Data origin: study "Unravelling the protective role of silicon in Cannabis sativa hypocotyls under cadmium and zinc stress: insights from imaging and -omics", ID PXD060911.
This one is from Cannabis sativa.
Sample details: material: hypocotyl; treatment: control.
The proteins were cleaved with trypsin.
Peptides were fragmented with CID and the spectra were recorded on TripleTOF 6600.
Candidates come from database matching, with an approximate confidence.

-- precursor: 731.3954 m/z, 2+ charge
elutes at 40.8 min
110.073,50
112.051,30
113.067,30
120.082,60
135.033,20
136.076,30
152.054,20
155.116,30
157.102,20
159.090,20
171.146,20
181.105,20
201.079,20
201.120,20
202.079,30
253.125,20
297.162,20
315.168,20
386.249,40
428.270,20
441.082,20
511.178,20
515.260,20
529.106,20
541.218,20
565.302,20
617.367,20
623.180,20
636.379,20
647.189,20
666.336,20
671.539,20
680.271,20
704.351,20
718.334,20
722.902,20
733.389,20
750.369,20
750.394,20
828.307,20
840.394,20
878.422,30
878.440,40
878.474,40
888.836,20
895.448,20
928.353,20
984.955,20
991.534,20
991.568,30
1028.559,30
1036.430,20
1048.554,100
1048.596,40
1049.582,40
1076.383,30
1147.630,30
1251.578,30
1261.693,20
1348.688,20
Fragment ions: 750.394 -> y_6, 878.440 -> y_7, 991.534 -> y_8, 1048.554 -> y_9, 1147.630 -> y_10, 1261.693 -> y_11, 1348.688 -> y_12, 201.120 -> b_2, 315.168 -> b_3, 565.302 -> y_10-18^2, 666.336 -> y_12-17^2, 297.162 -> b_3-18, 895.448 -> b_9-18, 722.902 -> precursor-17^2, 120.082 -> imm. F
Potential peptides:
1. ISNVGIQNSLNFR - 50%
2. ISNVGLQNSLNFR - 50%
The I/L forms fit the peaks equally well.